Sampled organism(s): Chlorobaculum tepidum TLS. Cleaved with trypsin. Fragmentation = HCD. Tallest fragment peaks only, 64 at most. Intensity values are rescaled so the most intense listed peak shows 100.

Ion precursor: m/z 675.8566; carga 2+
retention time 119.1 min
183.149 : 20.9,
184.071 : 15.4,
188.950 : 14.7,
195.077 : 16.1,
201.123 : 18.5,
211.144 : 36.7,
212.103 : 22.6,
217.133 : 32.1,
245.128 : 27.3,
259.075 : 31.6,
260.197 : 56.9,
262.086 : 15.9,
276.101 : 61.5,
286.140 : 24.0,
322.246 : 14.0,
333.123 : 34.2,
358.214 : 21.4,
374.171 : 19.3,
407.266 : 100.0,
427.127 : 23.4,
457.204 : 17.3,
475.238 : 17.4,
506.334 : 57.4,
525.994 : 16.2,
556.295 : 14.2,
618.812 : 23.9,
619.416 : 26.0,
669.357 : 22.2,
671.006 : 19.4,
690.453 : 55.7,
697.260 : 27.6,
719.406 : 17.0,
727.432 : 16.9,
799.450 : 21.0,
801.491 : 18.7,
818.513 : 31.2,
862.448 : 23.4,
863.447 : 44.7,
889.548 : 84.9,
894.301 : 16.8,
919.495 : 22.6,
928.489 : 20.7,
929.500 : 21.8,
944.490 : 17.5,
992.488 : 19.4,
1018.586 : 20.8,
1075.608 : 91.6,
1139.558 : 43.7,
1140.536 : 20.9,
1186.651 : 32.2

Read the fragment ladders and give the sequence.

The precursor is at m/z 675.8566, its charge is 2+, and its neutral mass is 1349.699 Da.

In the y series, reading runs from the C-terminus and begins at water plus a proton (19.018):
y2 260.197: +241.179 = a gap that could be K + L/I
y3 407.266: +147.069 = F
y4 506.334: +99.068 = V
y5 619.416: +113.082 = L/I
y6 690.453: +71.037 = A
y7 818.513: +128.060 = Q
y8 889.548: +71.035 = A
y9 1018.586: +129.038 = E
y10 1075.608: +57.022 = G
MH+ - last y ion: 275.10 = a gap that could be M(+15.99) + Q

b-ion series, N-terminus onward, starting at 1.007 (a proton):
b2 276.101: +275.094 = a gap that could be M(+15.99) + Q
b3 333.123: +57.022 = G

These singly charged ions give only part of the sequence: (275.094 Da)GEAQALVF(241.179 Da). L is written for L/I.

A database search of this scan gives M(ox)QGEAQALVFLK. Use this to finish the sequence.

The gap of 275.094 is M(ox)Q, calculated 275.094.
The gap of 241.179 is LK, calculated 241.179.
Calculated mass 1349.701 Da; observed 1349.699 Da.

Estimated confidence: 99%
Annotation:
| m/z | ion |
|---|---|
| 260.197 | y_2 |
| 407.266 | y_3 |
| 506.334 | y_4 |
| 619.416 | y_5 |
| 690.453 | y_6 |
| 818.513 | y_7 |
| 889.548 | y_8 |
| 1018.586 | y_9 |
| 1075.608 | y_10 |
| 276.101 | b_2 |
| 333.123 | b_3 |
| 801.491 | y_7-NH3 |
| 1186.651 | y_11-NH3 |
| 212.103 | b_2-CH4SO |
| 259.075 | b_2-NH3 |